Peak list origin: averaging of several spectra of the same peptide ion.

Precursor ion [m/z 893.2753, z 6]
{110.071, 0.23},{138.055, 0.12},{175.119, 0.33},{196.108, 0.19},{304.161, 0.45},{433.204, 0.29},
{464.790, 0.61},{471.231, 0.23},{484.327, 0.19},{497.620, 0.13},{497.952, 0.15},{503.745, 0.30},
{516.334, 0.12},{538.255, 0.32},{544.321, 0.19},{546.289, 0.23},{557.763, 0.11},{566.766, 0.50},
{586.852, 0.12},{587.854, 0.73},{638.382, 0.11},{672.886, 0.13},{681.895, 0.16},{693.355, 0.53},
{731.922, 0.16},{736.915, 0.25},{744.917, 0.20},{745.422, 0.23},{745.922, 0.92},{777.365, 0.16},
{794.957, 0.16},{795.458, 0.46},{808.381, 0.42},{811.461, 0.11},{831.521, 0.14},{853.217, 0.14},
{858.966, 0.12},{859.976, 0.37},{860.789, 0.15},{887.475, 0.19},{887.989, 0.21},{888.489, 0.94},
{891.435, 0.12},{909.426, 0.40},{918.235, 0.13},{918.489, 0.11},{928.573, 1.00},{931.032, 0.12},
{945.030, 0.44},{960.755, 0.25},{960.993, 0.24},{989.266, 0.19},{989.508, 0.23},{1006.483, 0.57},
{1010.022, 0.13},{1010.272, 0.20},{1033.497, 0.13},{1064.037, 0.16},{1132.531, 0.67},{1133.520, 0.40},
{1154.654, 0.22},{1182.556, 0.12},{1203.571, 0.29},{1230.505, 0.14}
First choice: (itraq4)-K(itraq4)K(itraq4)PC(cam)LDTSQVEGIPSSK(itraq4)PTLLANGDHGMEGNNTAGS(ph)PTDFLEER
Posterior probability: 90%
Also possible: none
Matched intensity: 71% | Order not shown by the fragments: K1-D6, P14-K17, P18-A34, G35-S36
Assignments:
ion	m/z
Imm-H	110.071
y1	175.119
y2	304.161
y3	433.204
b4-H2O^2	464.790
b9^3	497.620
b9^3 iso1	497.952
y8^2	503.745
y9-H3PO4^2	538.255
int(PSSK(itraq4))	544.321
y4	546.289
y10-H3PO4^2	566.766
b6^2	587.854
b7^2	638.382
b8-H2O^2	672.886
b8^2	681.895
y5	693.355
b9-H2O^2	736.915
b9^2	745.922
b10^2	795.458
y6	808.381
b17^3	811.461
b11^2	859.976
b12^2	888.489
y7	909.426
b4-H2O	928.573
b13^2	945.030
y8	1006.483
y10-H3PO4	1132.531
y10-H3PO4 iso1	1133.520
y11-H3PO4	1203.571
y10	1230.505

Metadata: Sample from Mus musculus. MS/MS fragmentation: HCD.